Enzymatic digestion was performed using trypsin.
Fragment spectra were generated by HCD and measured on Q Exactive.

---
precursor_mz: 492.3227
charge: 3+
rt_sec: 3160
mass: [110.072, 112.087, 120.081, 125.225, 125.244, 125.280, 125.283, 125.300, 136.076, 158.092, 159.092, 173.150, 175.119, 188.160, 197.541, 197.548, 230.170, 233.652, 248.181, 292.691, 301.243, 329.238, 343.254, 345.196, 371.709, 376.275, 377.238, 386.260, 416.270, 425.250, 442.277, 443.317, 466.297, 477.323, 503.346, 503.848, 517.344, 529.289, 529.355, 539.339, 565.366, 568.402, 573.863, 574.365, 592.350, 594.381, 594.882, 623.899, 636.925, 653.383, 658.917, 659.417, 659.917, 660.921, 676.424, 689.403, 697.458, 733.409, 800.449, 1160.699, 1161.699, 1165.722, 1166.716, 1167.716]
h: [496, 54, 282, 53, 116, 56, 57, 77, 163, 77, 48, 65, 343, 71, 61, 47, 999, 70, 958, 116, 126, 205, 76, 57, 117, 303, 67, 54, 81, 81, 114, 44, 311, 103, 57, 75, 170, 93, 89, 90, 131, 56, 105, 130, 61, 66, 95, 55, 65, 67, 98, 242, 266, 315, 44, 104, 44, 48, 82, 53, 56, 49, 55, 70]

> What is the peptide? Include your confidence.
- [+229.1629]-VSIFK[+229.1629]PGLR (99%)

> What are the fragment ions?
immonium R-NH3 112.09
immonium F 120.08
y1-NH3 158.09
y1 175.12
whole tag 230.17
a1 301.24
b1 329.24
b2 416.27
y4-NH3 425.25
y4 442.28
b5²⁺ 517.34
b3 529.36
y8²⁺ 573.86
y8²⁺+i 574.37
b7²⁺ 594.38
b7²⁺+i 594.88
b4 676.42

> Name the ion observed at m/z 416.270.
m/z 416.270 corresponds to b2, i.e. the first 2 residues (VS), charge 1+.

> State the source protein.
Single-stranded DNA binding protein 1 (A0A8C5F6V0), residues 86 to 94.

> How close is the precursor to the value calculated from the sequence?
m/z (calc) = 492.3218; error = +1.7 ppm.

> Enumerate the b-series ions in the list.
b1, b2, b3, b4, b5 and b7.